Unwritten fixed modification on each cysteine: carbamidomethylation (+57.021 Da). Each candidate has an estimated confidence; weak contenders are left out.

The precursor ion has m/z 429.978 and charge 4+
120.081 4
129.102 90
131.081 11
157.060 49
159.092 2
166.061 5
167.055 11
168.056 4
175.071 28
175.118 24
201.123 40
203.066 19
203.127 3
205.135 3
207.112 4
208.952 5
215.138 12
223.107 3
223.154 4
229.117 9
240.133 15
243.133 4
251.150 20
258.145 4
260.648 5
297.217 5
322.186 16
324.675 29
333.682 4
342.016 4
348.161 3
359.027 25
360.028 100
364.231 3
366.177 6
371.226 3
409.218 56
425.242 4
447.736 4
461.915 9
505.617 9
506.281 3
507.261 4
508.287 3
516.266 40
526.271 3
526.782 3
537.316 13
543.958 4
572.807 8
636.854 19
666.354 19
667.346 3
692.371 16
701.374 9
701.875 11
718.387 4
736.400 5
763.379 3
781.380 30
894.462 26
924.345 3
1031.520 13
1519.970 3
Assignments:
- 120.081: Imm-F
- 175.071: a2
- 175.118: y1
- 201.123: internal DL-CO
- 203.066: b2
- 215.138: internal LE-CO
- 223.154: internal IH-CO
- 229.117: internal DL
- 240.133: internal EK-H2O
- 243.133: internal LE
- 251.150: internal IH
- 258.145: internal EK
- 260.648: y4-NH3^2
- 322.186: y2
- 324.675: y5-H2O^2
- 333.682: y5^2
- 364.231: internal IHL
- 366.177: internal HLD
- 371.226: internal LEK
- 409.218: y3
- 447.736: y7^2
- 505.617: y12^3
- 507.261: y8-H2O^2
- 508.287: internal EKIH
- 516.266: y8^2
- 526.271: b9^2
- 537.316: y4
- 543.958: y13^3
- 572.807: y9^2
- 636.854: y10^2
- 666.354: y5
- 692.371: y11-H2O^2
- 701.374: y11^2
- 701.875: y11^2+i
- 781.380: y6
- 894.462: y7
- 1031.520: y8
Possible peptides: {"SDLEKIHLDEKSFR": "99%"}
PTMs: none
Molecular formula: C75H121N21O25
Calculated monoisotopic mass: 1715.8842 Da
Bonds covered: 13 of 13
From protein: Transaldolase (TALDO1, P37837)
Order not fixed by the main ion series: none

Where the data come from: organism=Homo sapiens. The sample: clinical group: rheumatoid arthritis; material: CD4+ T cells; treatment: tocilizumab; time: 4 months; method: LC-MS/MS Q Exactive. Acquired with HCD fragmentation.